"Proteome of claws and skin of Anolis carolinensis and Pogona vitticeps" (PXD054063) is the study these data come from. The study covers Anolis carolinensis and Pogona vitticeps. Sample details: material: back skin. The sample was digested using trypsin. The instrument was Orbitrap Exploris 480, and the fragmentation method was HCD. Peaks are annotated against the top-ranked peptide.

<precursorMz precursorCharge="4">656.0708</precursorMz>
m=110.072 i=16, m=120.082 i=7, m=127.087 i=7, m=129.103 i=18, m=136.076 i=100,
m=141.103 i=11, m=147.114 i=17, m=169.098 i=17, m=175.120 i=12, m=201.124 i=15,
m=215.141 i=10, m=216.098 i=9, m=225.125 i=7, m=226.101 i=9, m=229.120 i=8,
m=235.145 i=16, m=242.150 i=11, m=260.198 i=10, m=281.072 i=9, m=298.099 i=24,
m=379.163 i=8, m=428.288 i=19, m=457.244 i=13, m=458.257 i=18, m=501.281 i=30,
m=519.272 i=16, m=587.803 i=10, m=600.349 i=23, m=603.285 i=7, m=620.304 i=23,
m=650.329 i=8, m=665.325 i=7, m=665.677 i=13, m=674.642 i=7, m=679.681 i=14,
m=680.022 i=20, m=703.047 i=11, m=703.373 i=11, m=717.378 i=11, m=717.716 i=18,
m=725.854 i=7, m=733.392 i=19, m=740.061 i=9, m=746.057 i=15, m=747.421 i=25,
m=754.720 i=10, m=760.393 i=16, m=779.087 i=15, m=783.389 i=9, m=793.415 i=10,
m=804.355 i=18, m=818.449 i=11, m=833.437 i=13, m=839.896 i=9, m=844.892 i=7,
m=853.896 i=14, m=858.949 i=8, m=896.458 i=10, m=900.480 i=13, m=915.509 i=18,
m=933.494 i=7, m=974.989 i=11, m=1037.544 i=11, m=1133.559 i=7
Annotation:
501.281 y4
747.421 y6
298.099 b2
600.349 y5
915.509 y8
804.355 b13²⁺
458.257 y8²⁺
110.072 Imm-H
853.896 b14²⁺
175.120 y1
818.449 y7
858.949 y15²⁺
120.082 Imm-F
844.892 b14-H2O²⁺
674.642 b17³⁺
Proposed sequence: C(+57.02)HFEMSISEDRSKVPAFVTQPR
Certainty: fairly confident
Lower-ranked matches: -
Molecular formula: C113H177N33O35S2; Theoretical neutral mass: 2620.2526 Da; Precursor mass error: +0.6 ppm; Bond coverage: 9 of 21; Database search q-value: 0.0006; Observed mass: 2620.254 Da; Order not shown by the fragments: C1-H2, F3-I7, S8-K13, T19-P21